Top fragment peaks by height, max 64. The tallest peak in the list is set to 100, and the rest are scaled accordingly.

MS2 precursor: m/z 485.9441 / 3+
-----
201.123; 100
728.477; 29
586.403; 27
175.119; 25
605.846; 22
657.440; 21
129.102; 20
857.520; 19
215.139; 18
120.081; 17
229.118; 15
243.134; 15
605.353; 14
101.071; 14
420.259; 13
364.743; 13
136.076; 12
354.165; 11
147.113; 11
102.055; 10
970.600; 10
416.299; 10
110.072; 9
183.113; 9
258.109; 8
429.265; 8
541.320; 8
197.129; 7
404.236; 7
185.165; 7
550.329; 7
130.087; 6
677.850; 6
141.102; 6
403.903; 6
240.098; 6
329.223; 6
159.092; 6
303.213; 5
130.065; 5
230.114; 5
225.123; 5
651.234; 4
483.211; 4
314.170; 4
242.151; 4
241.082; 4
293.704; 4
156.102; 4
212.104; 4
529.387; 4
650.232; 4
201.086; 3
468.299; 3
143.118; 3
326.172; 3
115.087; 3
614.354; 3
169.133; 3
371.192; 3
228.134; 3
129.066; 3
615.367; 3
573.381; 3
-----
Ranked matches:
1) DLQELEAAGLLKR, probability 99%
Modified residues: none
Molecular formula: C63H110N18O21
Mass error: +0.8 ppm
Backbone bonds with an ion: 11 of 12
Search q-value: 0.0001
Residues the ladder does not order: D1-L2
Fragment annotation:
101.07 immonium Q
102.06 immonium E
129.07 int(AG)
175.12 y1
201.09 int(EA)
201.12 a2
215.14 int(EL-28)
225.12 int(EL-18)
229.12 b2
230.11 int(QE-28)
240.10 int(QE-18)
242.15 int(LQ)
243.13 int(EL)
258.11 int(QE)
293.70 y5^2
303.21 y2
314.17 int(LEA)
329.22 y6^2
364.74 y7^2
371.19 int(LQE)
416.30 y3
420.26 y8-18^2
429.27 y8^2
529.39 y4
541.32 y10-18^2
550.33 y10^2
586.40 y5
605.35 y11-18^2
605.85 y11-17^2
614.35 y11^2
657.44 y6
728.48 y7
857.52 y8
970.60 y9

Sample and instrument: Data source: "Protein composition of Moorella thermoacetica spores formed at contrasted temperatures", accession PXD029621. Biological source: Moorella thermoacetica ATCC 39073. Spores lysed by bead beating, proteins given a short SDS-PAGE migration and in-gel trypsin digestion; nanoLC C18 75-min gradient on a Q Exactive Plus, data-dependent HCD, label-free spectral counting. For digestion, trypsin was used. Acquisition: HCD on Exactive Plus.